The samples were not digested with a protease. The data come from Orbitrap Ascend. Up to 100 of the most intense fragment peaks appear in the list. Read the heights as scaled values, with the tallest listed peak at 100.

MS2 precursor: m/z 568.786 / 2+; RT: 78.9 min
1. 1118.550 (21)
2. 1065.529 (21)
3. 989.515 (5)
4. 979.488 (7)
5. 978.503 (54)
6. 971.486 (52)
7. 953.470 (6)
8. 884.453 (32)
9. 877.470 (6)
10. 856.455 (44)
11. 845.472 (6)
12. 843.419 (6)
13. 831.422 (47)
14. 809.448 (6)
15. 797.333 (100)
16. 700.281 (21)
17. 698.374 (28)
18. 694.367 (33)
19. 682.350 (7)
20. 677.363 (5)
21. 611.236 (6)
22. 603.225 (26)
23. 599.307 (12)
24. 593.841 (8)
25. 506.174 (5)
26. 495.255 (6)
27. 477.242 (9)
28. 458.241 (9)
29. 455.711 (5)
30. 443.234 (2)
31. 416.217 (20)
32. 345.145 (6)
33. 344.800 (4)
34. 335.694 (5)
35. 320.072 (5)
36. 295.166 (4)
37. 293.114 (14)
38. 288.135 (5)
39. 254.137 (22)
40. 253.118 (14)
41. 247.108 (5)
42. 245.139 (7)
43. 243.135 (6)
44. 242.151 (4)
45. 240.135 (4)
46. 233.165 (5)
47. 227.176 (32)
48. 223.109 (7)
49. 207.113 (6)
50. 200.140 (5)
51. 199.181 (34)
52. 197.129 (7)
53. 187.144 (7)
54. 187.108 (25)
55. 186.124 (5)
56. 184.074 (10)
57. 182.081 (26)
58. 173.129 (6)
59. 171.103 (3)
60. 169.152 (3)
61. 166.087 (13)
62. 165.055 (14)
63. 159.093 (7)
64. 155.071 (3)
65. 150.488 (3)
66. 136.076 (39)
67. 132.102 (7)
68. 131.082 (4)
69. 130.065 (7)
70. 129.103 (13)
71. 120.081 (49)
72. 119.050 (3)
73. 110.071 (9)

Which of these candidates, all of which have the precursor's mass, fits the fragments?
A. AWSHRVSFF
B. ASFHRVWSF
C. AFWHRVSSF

Candidate B.

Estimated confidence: near certain
Matched peaks: imm. H at 110.071 | imm. F at 120.081 | a2 at 131.082 | imm. W at 159.093 | y1 at 166.087 | y2 at 253.118 | b3-H2O at 288.135 | y6²⁺ at 416.217 | b8-H2O²⁺ at 477.242 | b5 at 599.307 | y5 at 694.367 | b6 at 698.374 | y6 at 831.422 | a7 at 856.455 | b7 at 884.453 | b8-H2O at 953.470 | b8 at 971.486 | y7 at 978.503 | y8 at 1065.529